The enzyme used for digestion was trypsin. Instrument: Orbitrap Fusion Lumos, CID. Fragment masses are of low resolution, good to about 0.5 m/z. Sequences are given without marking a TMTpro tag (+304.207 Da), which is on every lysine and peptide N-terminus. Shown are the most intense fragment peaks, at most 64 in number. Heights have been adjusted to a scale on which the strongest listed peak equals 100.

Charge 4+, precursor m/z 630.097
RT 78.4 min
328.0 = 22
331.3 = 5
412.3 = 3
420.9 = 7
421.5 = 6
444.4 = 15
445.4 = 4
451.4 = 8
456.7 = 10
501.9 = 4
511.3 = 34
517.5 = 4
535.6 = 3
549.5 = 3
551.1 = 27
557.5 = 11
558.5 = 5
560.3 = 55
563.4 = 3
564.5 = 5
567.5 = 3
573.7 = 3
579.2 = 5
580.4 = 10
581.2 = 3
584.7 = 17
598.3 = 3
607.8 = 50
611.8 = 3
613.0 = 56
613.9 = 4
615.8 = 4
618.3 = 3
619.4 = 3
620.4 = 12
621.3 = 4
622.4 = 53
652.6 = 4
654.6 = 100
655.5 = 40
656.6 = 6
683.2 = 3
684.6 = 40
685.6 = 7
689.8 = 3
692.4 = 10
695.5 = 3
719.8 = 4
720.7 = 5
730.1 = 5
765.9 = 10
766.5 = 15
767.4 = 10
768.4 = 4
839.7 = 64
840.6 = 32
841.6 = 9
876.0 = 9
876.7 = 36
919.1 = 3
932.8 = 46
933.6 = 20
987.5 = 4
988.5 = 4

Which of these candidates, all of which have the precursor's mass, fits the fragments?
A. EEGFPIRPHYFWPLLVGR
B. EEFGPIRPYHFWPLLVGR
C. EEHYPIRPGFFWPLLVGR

A
Compare the matched b and y ions: 27 for A, 24 for B and 21 for C.

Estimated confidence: 99%
Peaks accounted for: {"654.6": "y6", "839.7": "b11^2+", "560.3": "b11^3+", "622.4": "b12^3+", "932.8": "b12^2+", "655.5": "y6 M+1", "684.6": "b9^2+", "511.3": "b10^3+", "840.6": "y7", "328.0": "y6^2+", "584.7": "y14^3+", "444.4": "y4", "620.4": "b3", "557.5": "y5", "765.9": "b10^2+", "841.6": "y7 M+1", "876.0": "y14^2+", "420.9": "y7^2+", "558.5": "y5 M+1", "331.3": "y3", "445.4": "y4 M+1", "621.3": "b3 M+1", "563.4": "b2"}